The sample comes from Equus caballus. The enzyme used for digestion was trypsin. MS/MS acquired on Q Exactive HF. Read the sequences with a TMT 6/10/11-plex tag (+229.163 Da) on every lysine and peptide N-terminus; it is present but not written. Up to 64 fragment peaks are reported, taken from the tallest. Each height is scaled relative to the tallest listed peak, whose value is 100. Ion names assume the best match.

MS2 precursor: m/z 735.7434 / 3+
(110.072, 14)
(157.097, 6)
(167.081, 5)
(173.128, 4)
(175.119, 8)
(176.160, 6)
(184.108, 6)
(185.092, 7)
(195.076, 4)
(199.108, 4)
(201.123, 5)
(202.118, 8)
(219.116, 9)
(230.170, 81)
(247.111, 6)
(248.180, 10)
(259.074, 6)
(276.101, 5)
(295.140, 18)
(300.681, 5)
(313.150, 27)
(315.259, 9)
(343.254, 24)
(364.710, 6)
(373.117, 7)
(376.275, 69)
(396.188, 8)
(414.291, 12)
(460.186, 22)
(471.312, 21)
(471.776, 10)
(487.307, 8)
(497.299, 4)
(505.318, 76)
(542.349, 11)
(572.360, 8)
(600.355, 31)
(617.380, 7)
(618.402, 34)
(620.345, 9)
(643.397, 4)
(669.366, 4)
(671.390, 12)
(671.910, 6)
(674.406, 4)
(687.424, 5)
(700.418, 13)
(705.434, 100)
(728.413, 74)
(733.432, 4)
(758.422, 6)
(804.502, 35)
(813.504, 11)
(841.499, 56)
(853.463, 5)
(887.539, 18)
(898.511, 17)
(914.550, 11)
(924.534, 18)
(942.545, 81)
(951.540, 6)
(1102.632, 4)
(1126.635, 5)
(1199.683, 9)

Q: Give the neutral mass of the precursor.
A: Evaluating 3 × (m/z − 1.00728) gives 2204.208 Da.

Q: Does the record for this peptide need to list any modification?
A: Yes, this peptide carries oxidation on M10.

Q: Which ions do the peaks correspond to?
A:
- 705.434: y4
- 230.170: intact tag
- 942.545: b6
- 505.318: y2
- 728.413: b4
- 376.275: y1
- 841.499: b5
- 804.502: y5
- 618.402: y3
- 600.355: b3
- 313.150: PSQ internal
- 343.254: b1
- 460.186: PSQM[Oxidation] internal
- 471.312: b2
- 924.534: b6-H2O
- 887.539: y6-CH4SO
- 295.140: PSQ-H2O internal
- 700.418: a4
- 914.550: a6
- 813.504: a5
- 1199.683: y9-CH4SO
- 315.259: a1
- 219.116: M[Oxidation]V-CO internal
- 572.360: a3
- 487.307: y2-H2O
- 185.092: PS internal
- 951.540: y6
- 157.097: PS-CO internal
- 247.111: M[Oxidation]V internal
- 687.424: y4-H2O
- 1126.635: b8
- 201.123: SL internal
- 167.081: PS-H2O internal
- 276.101: QM[Oxidation] internal
- 1102.632: y8-CH4SO
- 173.128: SL-CO internal
- 199.108: TP internal

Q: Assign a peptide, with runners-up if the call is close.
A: LQEQLTPSQM[Oxidation]VSLEK (confident, 99%)

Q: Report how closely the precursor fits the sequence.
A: The theoretical value, m/z 735.7449, yields a relative error of -2.0 ppm.

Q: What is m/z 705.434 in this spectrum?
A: The identity of the m/z 705.434 peak is y4: the last 4 residues (SLEK), charge 1+.

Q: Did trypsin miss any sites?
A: There are none.

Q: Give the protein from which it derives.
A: Transcription factor A, mitochondrial (TFAM, A0A3Q2H4F5), residues 157 to 171; number of other genes with the same peptide: 1.